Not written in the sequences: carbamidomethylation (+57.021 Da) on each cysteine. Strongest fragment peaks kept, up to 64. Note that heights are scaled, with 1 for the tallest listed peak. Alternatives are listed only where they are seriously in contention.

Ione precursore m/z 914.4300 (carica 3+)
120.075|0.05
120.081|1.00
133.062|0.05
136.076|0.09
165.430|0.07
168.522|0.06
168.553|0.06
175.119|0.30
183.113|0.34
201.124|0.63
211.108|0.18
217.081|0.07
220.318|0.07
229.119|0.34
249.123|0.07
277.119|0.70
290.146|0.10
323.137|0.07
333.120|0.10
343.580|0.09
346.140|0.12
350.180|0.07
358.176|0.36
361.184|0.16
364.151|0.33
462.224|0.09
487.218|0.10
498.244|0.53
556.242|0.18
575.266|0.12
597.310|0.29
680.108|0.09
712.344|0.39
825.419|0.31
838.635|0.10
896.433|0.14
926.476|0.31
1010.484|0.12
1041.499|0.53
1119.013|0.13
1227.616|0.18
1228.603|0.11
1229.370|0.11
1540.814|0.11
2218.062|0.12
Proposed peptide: EVFESMNLTAYDLSVDTLDVHADR isolated at M+1 (65%) / EVFESMN(deam)LTAYDLSVDTLDVHADR (25%)
Protein's organism: Homo sapiens
Annotation (first sequence): F immonium at 120.081; Y immonium at 136.076; y1+ at 175.119; a2+ at 201.124; b2-H2O+ at 211.108; int ES at 217.081; b2+ at 229.119; int FE-CO at 249.123; int FE at 277.119; y2+ at 290.146; int FES-H2O at 346.140; b3-H2O+ at 358.176; y3+ at 361.184; int FES at 364.151; b4-H2O+ at 487.218; y4+ at 498.244; y5+ at 597.310; y6+ at 712.344; y7+ at 825.419; y8+ at 926.476; y9+ at 1041.499; y20-H2O+ at 2218.062

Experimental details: The origin of the sample is Homo sapiens. Protease for the digest: trypsin. MS/MS fragmentation: HCD.